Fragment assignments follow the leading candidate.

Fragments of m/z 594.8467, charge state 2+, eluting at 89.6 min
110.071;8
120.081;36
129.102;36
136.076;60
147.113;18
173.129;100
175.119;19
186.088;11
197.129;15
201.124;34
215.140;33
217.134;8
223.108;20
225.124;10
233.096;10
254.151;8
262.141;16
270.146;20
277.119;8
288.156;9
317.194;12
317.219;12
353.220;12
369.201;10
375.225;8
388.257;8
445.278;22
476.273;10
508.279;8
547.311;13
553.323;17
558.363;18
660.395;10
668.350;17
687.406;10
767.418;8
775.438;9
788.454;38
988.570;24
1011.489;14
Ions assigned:
147.113	y1+ +K
317.219	y3+ +GL
388.257	y4+ +A
445.278	y5+ +G
558.363	y6+ +I
687.406	y7+ +E
788.454	y8+ +T
988.570	y10+ +SI
201.124	b2+ +SL
288.156	b3+ +S
129.102	y1-H2O+
270.146	b3-H2O+
173.129	a2+
186.088	internal GAG
197.129	internal IT-H2O
215.140	internal IT
Top hit: SLSITEIGAGLK, firm, 99%
Elemental formula: C52H93N13O18
Precursor error: +2.3 ppm
Share of listed intensity explained: 54%
Cleavages seen: 9 of 11
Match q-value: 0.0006
Protein match: 3-hydroxyacyl-CoA dehydrogenase, NAD binding domain protein (hbd, D5RAC0)
Species: Fusobacterium nucleatum

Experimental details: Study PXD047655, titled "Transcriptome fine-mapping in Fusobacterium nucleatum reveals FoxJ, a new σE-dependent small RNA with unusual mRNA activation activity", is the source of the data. Sample origin: Fusobacterium nucleatum subsp. nucleatum ATCC 23726. Recorded for this sample: strain: ATCC 23726; material: cells; genome: NZ_CP028109.1. Proteolysis: trypsin. Data were collected with HCD fragmentation on Orbitrap Fusion.